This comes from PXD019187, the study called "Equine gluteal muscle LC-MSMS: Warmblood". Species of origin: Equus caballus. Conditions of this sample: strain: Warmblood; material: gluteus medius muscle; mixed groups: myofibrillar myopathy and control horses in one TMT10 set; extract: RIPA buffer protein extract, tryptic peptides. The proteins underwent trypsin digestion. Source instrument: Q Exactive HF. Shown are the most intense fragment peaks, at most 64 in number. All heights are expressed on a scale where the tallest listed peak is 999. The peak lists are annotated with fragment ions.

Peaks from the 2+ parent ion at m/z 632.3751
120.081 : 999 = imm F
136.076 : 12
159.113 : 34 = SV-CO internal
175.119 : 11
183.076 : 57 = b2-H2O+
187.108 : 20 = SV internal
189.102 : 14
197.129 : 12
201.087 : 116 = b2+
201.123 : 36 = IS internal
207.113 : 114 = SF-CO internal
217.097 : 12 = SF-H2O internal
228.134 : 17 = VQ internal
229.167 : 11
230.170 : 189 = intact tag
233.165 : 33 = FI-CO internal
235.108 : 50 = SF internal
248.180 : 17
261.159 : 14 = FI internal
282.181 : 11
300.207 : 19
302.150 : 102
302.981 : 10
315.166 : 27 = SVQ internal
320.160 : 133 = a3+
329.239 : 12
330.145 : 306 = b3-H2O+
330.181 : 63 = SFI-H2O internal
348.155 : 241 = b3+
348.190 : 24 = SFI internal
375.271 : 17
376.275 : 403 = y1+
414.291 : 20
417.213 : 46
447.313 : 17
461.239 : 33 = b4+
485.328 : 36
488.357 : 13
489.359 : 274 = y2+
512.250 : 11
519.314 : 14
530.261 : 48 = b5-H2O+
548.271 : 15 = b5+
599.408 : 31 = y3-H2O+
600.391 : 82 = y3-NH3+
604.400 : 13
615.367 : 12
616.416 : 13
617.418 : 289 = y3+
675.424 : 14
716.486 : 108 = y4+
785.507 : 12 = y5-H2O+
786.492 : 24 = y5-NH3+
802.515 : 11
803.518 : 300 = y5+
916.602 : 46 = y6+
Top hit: [+42.0106]-ASFISVQLK[+229.1629] - 99%
Mods: acetylation on the N-terminus and a TMT 6/10/11-plex tag on K9
Backbone bonds with an ion: 7 of 8
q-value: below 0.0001